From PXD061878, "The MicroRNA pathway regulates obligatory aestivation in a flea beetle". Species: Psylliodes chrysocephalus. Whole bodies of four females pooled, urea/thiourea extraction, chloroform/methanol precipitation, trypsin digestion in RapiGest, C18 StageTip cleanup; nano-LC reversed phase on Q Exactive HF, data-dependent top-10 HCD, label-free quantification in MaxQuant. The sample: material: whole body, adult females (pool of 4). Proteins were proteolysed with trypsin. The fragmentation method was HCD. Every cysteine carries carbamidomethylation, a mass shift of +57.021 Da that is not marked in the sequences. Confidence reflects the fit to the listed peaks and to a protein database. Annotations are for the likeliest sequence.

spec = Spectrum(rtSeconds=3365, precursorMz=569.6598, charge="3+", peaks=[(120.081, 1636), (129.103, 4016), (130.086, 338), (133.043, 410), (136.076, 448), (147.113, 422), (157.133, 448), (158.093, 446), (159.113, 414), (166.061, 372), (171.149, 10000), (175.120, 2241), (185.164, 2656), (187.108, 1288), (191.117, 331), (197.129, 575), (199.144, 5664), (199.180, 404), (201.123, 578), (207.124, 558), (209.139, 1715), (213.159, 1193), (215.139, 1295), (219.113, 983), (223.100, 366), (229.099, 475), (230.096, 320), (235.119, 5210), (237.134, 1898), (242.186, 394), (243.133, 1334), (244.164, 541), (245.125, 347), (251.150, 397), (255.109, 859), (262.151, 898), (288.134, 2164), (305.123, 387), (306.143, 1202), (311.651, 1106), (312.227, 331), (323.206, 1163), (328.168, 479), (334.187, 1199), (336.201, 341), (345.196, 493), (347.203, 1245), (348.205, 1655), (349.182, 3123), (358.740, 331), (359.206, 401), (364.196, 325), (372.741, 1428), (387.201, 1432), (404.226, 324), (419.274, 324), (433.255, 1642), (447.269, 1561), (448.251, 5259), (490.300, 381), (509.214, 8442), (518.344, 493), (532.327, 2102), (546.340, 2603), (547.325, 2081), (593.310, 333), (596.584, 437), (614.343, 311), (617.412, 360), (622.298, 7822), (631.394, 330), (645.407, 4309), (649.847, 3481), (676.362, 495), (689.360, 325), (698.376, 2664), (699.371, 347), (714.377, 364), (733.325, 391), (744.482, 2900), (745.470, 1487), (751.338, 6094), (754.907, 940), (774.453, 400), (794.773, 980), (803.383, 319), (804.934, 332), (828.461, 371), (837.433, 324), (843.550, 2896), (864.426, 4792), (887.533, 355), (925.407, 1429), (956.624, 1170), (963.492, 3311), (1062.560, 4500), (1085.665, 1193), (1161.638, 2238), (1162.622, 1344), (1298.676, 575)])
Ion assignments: 133.04 = C(cam) immonium; 158.09 = y1-NH3; 171.15 = a2; 175.12 = y1; 185.16 = internal VL-CO; 199.14 = b2; 207.12 = internal PH-CO; 209.14 = internal HV-CO; 213.16 = internal VL; 215.14 = internal LE-CO; 235.12 = internal PH; 237.13 = internal HV; 243.13 = internal LE; 245.13 = y2-NH3; 255.11 = y4++; 262.15 = y2; 311.65 = y5++; 312.23 = b3; 323.21 = b6++; 334.19 = internal PHV; 336.20 = internal HVV; 348.21 = internal LPH; 349.18 = y3; 372.74 = b7++; 433.26 = internal PHVV; 447.27 = internal VLPH; 509.21 = y4; 518.34 = a5; 532.33 = internal PHVVV; 546.34 = b5; 617.41 = a6; 622.30 = y5; 645.41 = b6; 649.85 = y11++; 689.36 = y12-H2O++; 698.38 = y12++; 733.33 = y6-H2O; 744.48 = b7; 751.34 = y6; 754.91 = y13++; 843.55 = b8; 864.43 = y7; 956.62 = b9; 963.49 = y8; 1062.56 = y9; 1085.67 = b10; 1161.64 = y10; 1298.68 = y11
Peptide matches:
1. VVLPHVVVLELCSSR (firm, 99%)
Calculated monoisotopic mass: 1705.9549 Da; Intensity explained: 73%; Bond coverage: 13 of 14; Species: Psylliodes chrysocephalus; Residues whose order the peaks leave open: none